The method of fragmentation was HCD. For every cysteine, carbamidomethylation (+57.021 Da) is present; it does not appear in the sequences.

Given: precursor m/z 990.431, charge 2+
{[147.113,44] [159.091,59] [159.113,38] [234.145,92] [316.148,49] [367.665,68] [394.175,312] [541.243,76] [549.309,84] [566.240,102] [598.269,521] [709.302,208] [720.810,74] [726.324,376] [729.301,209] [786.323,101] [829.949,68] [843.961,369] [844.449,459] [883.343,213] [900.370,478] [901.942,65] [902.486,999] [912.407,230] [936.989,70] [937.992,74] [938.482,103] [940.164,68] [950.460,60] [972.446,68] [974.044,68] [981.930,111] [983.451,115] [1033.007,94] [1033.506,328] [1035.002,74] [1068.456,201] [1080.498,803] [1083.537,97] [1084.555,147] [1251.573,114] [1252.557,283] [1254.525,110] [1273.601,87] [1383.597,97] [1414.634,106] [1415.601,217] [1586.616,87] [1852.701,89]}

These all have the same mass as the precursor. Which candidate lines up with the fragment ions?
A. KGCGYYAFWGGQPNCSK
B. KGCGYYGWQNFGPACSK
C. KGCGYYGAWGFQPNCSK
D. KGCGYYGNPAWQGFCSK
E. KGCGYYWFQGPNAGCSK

Choose D, KGCGYYGNPAWQGFCSK.

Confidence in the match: almost certain, 99%
Explained peaks:
147.11	y1
234.15	y2
394.18	y3
541.24	y4
598.27	y5
726.32	y6
912.41	y7
983.45	y8
1080.50	y9
1251.57	y11
1414.63	y12
566.24	b5
729.30	b6
786.32	b7
900.37	b8
1068.46	b10
1254.53	b11
709.30	y6-NH3
883.34	b8-NH3
981.93	prec-NH3++
159.09	imm. W